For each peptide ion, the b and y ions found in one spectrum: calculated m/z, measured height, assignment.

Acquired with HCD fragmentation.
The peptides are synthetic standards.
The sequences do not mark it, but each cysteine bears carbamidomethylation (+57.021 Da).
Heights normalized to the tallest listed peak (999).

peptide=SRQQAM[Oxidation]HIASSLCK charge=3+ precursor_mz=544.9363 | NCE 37
147.113	340 <y1>
244.140	20 <b2>
250.632	30 <b4^2>
286.151	120 <b5^2>
307.143	949 <y2>
359.669	30 <b6^2>
372.199	30 <b3>
420.228	150 <y3>
428.198	859 <b7^2>
458.239	110 <y8^2>
484.740	380 <b8^2>
500.258	200 <b4>
507.260	130 <y4>
520.259	410 <b9^2>
563.775	80 <b10^2>
571.295	470 <b5>
594.292	290 <y5>
607.291	90 <b11^2>
665.329	999 <y6>
718.330	829 <b6>
778.413	340 <y7>
855.389	350 <b7>
915.472	70 <y8>

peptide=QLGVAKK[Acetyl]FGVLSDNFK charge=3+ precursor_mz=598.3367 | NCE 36
147.113	220 <y1>
242.150	180 <b2>
294.181	220 <y2>
299.171	50 <b3>
408.224	290 <y3>
523.251	230 <y4>
597.372	250 <b6>
610.283	999 <y5>
662.867	60 <y11^2>
698.385	70 <y12^2>
723.367	899 <y6>
776.430	80 <y14^2>
822.436	180 <y7>
879.457	539 <y8>
1026.526	539 <y9>
1196.631	320 <y10>

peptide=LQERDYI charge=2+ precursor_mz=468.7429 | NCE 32
242.150	230 <b2>
283.650	20 <y4^2>
321.664	20 <b5^2>
371.193	40 <b3>
403.196	250 <b6^2>
412.201	10 <y6^2>
566.293	260 <y4>
695.336	999 <y5>
805.384	20 <b6>
823.394	190 <y6>

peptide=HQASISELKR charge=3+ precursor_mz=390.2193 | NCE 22
175.119	160 <y1>
208.653	440 <y3^2>
212.601	100 <b4^2>
266.125	290 <b2>
269.143	10 <b5^2>
273.174	60 <y4^2>
303.214	290 <y2>
312.659	110 <b6^2>
316.690	729 <y5^2>
337.162	100 <b3>
373.232	110 <y6^2>
377.180	10 <b7^2>
416.298	529 <y3>
416.748	100 <y7^2>
424.194	849 <b4>
452.267	639 <y8^2>
516.296	519 <y9^2>
537.278	350 <b5>
545.341	490 <y4>
624.310	110 <b6>
632.373	999 <y5>
745.457	60 <y6>
753.353	180 <b7>
832.489	60 <y7>
866.437	20 <b8>
903.526	10 <y8>

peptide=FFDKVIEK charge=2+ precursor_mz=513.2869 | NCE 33
147.113	999 <y1>
276.155	300 <y2>
295.144	180 <b2>
308.705	40 <y5^2>
366.219	50 <y6^2>
389.239	400 <y3>
410.171	120 <b3>
439.753	330 <y7^2>
488.308	240 <y4>
538.266	120 <b4>
616.403	250 <y5>
637.334	270 <b5>
731.430	959 <y6>
750.419	130 <b6>
878.498	390 <y7>

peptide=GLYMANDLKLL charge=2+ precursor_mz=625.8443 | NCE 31
132.102	222 <y1>
171.113	749 <b2>
245.186	416 <y2>
334.176	999 <b3>
373.281	527 <y3>
459.260	55 <y8^2>
465.217	55 <b4>
486.365	194 <y4>
536.254	55 <b5>
540.792	83 <y9^2>
601.392	111 <y5>
715.435	305 <y6>
765.324	55 <b7>
786.472	888 <y7>
878.408	83 <b8>
917.512	583 <y8>
1006.503	55 <b9>
1080.576	278 <y9>
1119.587	111 <b10>

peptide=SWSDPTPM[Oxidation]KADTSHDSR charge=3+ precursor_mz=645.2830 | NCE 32
175.119	50 <y1>
257.622	30 <y4^2>
262.151	559 <y2>
274.119	899 <b2>
351.662	40 <y6^2>
361.151	60 <b3>
377.178	50 <y3>
444.694	10 <y8^2>
476.178	50 <b4>
508.741	60 <y9^2>
514.237	70 <y4>
559.253	30 <b10^2>
582.259	40 <y10^2>
601.269	80 <y5>
630.786	999 <y11^2>
681.309	90 <y12^2>
702.317	180 <y6>
729.836	739 <y13^2>
779.336	20 <b14^2>
787.349	130 <y14^2>
817.344	120 <y7>
830.865	509 <y15^2>
888.381	180 <y8>
1016.476	110 <y9>
1163.511	20 <y10>
1260.564	80 <y11>
1361.611	20 <y12>

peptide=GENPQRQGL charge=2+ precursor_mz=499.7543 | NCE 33
132.102	50 <y1>
187.071	310 <b2>
189.123	70 <y2>
301.114	80 <b3>
317.182	20 <y3>
349.701	649 <y6^2>
406.722	60 <y7^2>
434.207	20 <b8^2>
473.283	180 <y4>
601.342	140 <y5>
682.327	70 <b6>
698.394	999 <y6>
810.385	30 <b7>
812.437	220 <y7>
867.407	20 <b8>

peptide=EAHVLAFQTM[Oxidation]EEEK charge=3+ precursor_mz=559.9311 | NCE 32
147.113	160 <y1>
201.087	110 <b2>
203.103	10 <y3^2>
219.111	20 <b4^2>
276.155	150 <y2>
311.171	10 <b6^2>
338.146	290 <b3>
341.142	40 <y5^2>
384.706	30 <b7^2>
391.665	60 <y6^2>
405.198	90 <y3>
437.214	290 <b4>
529.229	10 <y8^2>
534.241	190 <y4>
550.298	350 <b5>
621.336	999 <b6>
681.276	250 <y5>
766.340	10 <b13^2>
768.404	240 <b7>
782.324	629 <y6>
896.462	60 <b8>
910.382	110 <y7>

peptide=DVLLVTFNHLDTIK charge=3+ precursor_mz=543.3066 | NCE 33
147.113	359 <y1>
215.103	999 <b2>
260.197	77 <y2>
328.187	359 <b3>
361.245	154 <y3>
363.711	26 <y6^2>
420.732	77 <y7^2>
441.271	51 <b4>
476.271	102 <y4>
494.267	205 <y8^2>
544.790	666 <y9^2>
589.356	128 <y5>
594.325	666 <y10^2>
650.867	256 <y11^2>
707.409	205 <y12^2>
726.414	154 <y6>
840.457	205 <y7>
987.526	205 <y8>
1088.573	384 <y9>
1187.642	154 <y10>

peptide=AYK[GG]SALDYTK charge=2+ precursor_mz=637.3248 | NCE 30
147.113	110 <y1>
235.108	90 <b2>
248.160	160 <y2>
411.224	200 <y3>
477.246	470 <b3>
520.275	410 <y8^2>
526.251	170 <y4>
564.278	60 <b4>
601.806	250 <y9^2>
635.315	20 <b5>
639.335	140 <y5>
710.372	250 <y6>
748.399	30 <b6>
797.404	999 <y7>
863.426	30 <b7>
1026.489	10 <b8>
1039.542	350 <y8>
1202.605	10 <y9>

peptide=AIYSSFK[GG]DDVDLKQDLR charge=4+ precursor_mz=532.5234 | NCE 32
175.119	190 <y1>
185.128	310 <b2>
288.203	999 <y2>
330.195	70 <y5^2>
386.737	320 <y6^2>
403.230	80 <y3>
444.251	60 <y7^2>
493.785	150 <y8^2>
531.289	380 <y4>
551.299	120 <y9^2>
564.957	140 <y13^3>
593.967	80 <y14^3>
608.812	260 <y10^2>
648.322	80 <y15^3>
659.383	200 <y5>
729.881	330 <y11^2>
772.468	130 <y6>
803.415	290 <y12^2>
846.931	440 <y13^2>
887.495	220 <y7>
890.447	260 <y14^2>
986.563	90 <y8>
1101.590	80 <y9>
1216.617	150 <y10>

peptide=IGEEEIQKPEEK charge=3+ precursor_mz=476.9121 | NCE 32
147.113	80 <y1>
171.113	90 <b2>
276.155	190 <y2>
300.155	20 <b3>
405.198	20 <y3>
429.198	10 <b4>
436.248	60 <y7^2>
500.769	80 <y8^2>
502.251	490 <y4>
558.241	90 <b5>
565.290	170 <y9^2>
629.812	110 <y10^2>
630.346	270 <y5>
658.322	999 <y11^2>
758.404	220 <y6>
871.488	180 <y7>
1000.531	120 <y8>
1129.573	70 <y9>

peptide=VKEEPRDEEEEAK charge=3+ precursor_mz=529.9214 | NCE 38
147.113	460 <y1>
218.150	689 <y2>
228.171	100 <b2>
347.193	80 <y3>
357.213	50 <b3>
476.235	70 <y4>
486.256	20 <b4>
551.754	729 <y9^2>
556.765	20 <b9^2>
605.278	30 <y5>
616.276	150 <y10^2>
621.286	30 <b10^2>
680.797	999 <y11^2>
685.807	40 <b11^2>
734.320	30 <y6>
744.844	450 <y12^2>
849.347	30 <y7>
1102.501	70 <y9>
1231.544	20 <y10>
1241.564	10 <b10>
1360.586	20 <y11>